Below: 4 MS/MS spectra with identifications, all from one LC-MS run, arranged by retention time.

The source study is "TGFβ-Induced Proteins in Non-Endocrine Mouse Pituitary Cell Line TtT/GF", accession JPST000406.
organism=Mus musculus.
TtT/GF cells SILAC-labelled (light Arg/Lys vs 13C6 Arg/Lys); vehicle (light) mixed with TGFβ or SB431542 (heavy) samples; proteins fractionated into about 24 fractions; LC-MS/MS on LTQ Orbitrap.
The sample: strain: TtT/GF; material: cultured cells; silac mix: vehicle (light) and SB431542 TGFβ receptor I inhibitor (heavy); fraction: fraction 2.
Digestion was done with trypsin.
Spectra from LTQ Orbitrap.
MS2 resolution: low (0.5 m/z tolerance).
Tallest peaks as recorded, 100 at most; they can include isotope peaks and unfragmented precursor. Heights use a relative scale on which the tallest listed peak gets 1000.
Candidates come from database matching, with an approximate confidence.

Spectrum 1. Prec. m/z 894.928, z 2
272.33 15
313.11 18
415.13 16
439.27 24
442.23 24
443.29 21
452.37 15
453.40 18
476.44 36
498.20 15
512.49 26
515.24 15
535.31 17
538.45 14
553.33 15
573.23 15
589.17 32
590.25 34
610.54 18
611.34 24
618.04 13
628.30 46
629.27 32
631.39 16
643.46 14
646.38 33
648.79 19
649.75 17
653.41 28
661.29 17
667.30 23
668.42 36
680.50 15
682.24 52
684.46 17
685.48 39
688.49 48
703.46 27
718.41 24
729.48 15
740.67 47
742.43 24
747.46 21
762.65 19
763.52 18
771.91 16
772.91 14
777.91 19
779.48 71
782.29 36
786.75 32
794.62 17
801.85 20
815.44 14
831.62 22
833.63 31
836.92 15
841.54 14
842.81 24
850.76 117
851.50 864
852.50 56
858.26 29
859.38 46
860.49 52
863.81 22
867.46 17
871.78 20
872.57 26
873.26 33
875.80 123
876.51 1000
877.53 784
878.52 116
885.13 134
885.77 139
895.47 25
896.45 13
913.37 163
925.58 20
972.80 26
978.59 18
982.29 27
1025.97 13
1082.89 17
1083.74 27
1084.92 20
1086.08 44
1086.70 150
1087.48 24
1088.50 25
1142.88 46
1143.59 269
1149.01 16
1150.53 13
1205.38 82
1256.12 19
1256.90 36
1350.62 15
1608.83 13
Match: TDSNDLGPLPPGWEER[+6.0201]
ID confidence: high
Fragment matches:
y3: 439.27
y5: 682.24
y6: 779.48
y7: 876.51
y9: 1086.70
y10: 1143.59
y11: 1256.90
b6: 646.38
b7: 703.46
b9: 913.37
y7-NH3: 859.38
b6-H2O: 628.30
b7-H2O: 685.48
b8-H2O: 782.29
prec-H2O++: 885.77

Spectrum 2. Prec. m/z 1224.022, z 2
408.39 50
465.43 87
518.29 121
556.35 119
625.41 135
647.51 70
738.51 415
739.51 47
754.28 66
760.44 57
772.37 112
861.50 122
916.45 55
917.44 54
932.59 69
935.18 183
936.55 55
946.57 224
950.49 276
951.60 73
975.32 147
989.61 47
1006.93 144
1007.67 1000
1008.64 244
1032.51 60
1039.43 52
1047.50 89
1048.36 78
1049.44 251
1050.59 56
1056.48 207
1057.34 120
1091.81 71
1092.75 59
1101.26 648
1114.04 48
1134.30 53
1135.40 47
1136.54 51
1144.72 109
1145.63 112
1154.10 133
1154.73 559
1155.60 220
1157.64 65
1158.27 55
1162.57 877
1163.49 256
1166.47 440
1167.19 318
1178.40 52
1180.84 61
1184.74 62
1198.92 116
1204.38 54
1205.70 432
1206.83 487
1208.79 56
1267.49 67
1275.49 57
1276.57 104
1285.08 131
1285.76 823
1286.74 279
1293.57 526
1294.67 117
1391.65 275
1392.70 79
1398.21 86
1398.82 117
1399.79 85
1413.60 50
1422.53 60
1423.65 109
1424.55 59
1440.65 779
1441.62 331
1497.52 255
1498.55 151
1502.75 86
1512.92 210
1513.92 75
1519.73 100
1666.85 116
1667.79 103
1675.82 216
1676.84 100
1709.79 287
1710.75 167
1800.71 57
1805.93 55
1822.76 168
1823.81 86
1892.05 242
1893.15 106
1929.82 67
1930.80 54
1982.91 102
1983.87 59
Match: DMHGDSEYNIMFGPDIC[+57.0215]GPGTK[+6.0201]
ID confidence: high
Fragment matches:
y4: 408.39
y5: 465.43
y6: 625.41
y7: 738.51
y9: 950.49
y10: 1007.67
y11: 1154.73
y12: 1285.76
y13: 1398.82
y14: 1512.92
y15: 1675.82
y17: 1892.05
y17++: 946.57
y20++: 1101.26
y21++: 1166.47
b5: 556.35
b7: 772.37
b9: 1049.44
b10: 1162.57
b11: 1293.57
b11++: 647.51
b12: 1440.65
b15: 1709.79
b16: 1822.76
b17: 1982.91
y9-H2O: 932.59
y10-H2O: 989.61
y21-H2O++: 1157.64
b7-H2O: 754.28
b10-NH3: 1145.63
b11-H2O: 1275.49
b11-NH3: 1276.57
b12-H2O: 1422.53
b12-NH3: 1423.65
b16-NH3: 1805.93
y7 isotope: 739.51
y9 isotope: 951.60
y10 isotope: 1008.64
b9 isotope: 1050.59
y11 isotope: 1155.60
b10 isotope: 1163.49
y12 isotope: 1286.74
b11 isotope: 1294.67
y13 isotope: 1399.79
b12-NH3 isotope: 1424.55
b12 isotope: 1441.62
y14 isotope: 1513.92
y15 isotope: 1676.84
b15 isotope: 1710.75
b16 isotope: 1823.81
y17 isotope: 1893.15
b17 isotope: 1983.87

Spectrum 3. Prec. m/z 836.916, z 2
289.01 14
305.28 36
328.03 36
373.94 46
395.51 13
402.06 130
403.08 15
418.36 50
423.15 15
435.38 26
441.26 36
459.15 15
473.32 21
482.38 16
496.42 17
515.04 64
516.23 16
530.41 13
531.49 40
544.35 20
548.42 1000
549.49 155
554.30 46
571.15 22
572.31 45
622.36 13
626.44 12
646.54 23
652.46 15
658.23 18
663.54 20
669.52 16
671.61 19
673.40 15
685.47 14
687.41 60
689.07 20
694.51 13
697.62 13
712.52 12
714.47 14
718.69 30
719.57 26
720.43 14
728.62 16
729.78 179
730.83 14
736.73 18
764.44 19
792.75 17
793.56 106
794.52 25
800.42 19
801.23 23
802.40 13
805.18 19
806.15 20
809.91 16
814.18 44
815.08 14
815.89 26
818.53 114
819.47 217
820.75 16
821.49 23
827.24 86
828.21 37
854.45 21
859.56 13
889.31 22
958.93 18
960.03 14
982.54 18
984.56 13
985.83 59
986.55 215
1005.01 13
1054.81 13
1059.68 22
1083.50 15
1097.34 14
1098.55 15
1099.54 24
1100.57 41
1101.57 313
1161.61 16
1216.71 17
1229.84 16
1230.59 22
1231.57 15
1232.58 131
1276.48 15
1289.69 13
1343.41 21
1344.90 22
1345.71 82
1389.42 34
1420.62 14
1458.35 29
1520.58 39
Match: TIILMDPFDDDLMK[+6.0201]
ID confidence: high
Fragment matches:
y7: 889.31
y8: 986.55
y9: 1101.57
y10: 1232.58
y11: 1345.71
y12++: 729.78
b4: 441.26
b5: 572.31
b6: 687.41
b5-H2O: 554.30
a5: 544.35

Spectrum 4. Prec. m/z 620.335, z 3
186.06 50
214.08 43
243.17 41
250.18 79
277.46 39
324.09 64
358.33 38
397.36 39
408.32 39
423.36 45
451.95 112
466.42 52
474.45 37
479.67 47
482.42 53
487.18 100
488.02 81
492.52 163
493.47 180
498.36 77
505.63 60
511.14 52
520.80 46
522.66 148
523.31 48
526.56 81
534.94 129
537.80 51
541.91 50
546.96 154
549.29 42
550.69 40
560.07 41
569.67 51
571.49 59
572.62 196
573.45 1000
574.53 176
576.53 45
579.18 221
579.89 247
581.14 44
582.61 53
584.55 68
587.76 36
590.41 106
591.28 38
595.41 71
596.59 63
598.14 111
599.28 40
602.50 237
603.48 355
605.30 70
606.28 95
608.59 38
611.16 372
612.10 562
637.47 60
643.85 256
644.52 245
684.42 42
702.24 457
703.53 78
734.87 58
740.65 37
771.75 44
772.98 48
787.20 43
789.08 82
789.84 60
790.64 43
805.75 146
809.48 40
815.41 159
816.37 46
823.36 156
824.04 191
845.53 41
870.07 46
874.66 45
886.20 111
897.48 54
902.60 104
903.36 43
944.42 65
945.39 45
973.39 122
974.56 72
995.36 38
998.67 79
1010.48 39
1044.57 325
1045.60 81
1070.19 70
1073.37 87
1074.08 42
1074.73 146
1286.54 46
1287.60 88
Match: NVFDEAILAALEPPEPK[+6.0201]
ID confidence: high
Fragment matches:
y2: 250.18
y5: 573.45
y6: 702.24
y7: 815.41
y15++: 823.36
b2: 214.08
b5: 605.30
b8: 902.60
b8++: 451.95
b9: 973.39
b9++: 487.18
b10: 1044.57
b10++: 522.66
b11++: 579.18
b12: 1286.54
b12++: 643.85
b15++: 805.75
a2: 186.06
y5 isotope: 574.53
y7 isotope: 816.37
b9 isotope: 974.56
b10 isotope: 1045.60